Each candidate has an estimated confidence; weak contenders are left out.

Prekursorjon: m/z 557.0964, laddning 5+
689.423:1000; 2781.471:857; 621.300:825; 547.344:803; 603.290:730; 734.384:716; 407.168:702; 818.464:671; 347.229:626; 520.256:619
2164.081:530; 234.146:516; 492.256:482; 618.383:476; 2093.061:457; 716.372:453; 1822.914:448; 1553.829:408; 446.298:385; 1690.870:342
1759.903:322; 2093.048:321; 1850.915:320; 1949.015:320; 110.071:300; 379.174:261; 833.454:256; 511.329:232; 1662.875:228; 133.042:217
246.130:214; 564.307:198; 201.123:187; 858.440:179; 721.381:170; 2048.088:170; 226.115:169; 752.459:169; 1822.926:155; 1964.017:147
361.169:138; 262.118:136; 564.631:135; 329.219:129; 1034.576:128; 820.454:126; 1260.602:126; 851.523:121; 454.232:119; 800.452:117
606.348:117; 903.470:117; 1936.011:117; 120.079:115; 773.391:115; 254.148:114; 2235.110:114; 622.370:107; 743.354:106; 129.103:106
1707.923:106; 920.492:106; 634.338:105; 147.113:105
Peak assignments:
| m/z | ion |
|---|---|
| 147.113 | y1 |
| 234.146 | y2 |
| 347.229 | y3 |
| 446.298 | y4 |
| 547.344 | y5 |
| 618.383 | y6 |
| 689.423 | y7 |
| 818.464 | y8 |
| 1949.015 | y18 |
| 2048.088 | y19 |
| 407.168 | b4 |
| 520.256 | b5 |
| 621.300 | b6 |
| 734.384 | b7 |
| 833.454 | b8 |
| 920.492 | b9 |
| 1553.829 | b15 |
| 1690.870 | b16 |
| 564.307 | b16 3+ |
| 1850.915 | b17 |
| 1964.017 | b18 |
| 2093.048 | b19 |
| 2164.081 | b20 |
| 2235.110 | b21 |
| 129.103 | y1-H2O |
| 329.219 | y3-H2O |
| 800.452 | y8-H2O |
| 634.338 | y12-H2O 2+ |
| 603.290 | b6-H2O |
| 716.372 | b7-H2O |
| 903.470 | b9-NH3 |
| 379.174 | a4 |
| 492.256 | a5 |
| 1822.914 | a17 |
| 1936.011 | a18 |
| 2781.471 | precursor |
| 201.123 | internal TV |
| 254.148 | internal PVG |
| 110.071 | H immonium |
Likeliest peptide: [Gln->pyro-Glu]-QGTHITIVSHSRPVGHC[Carbamidomethyl]LEAATVLSK
Reliability: 99%
Modified residues: cyclisation to pyroglutamate on the N-terminus and carbamidomethylation on C17
Molecular formula: C120H197N37O37S
Monoisotopic mass: 2780.4392 Da
Precursor error: +2.3 ppm
Share of listed intensity explained: 78%
Bond coverage: 17 of 25
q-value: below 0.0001
Source protein: Pyruvate dehydrogenase E1 component subunit beta (PDHB, A0A8D1B2N4)
Location: 234-259
Observed mass: 2780.446 Da
Order taken from the database: Q1-H4, H10-G15

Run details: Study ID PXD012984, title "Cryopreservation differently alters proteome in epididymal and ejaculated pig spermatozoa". Source species: Sus scrofa domesticus. Experimental condition: material: spermatozoa. Protease used: trypsin. The instrument was TripleTOF 5600.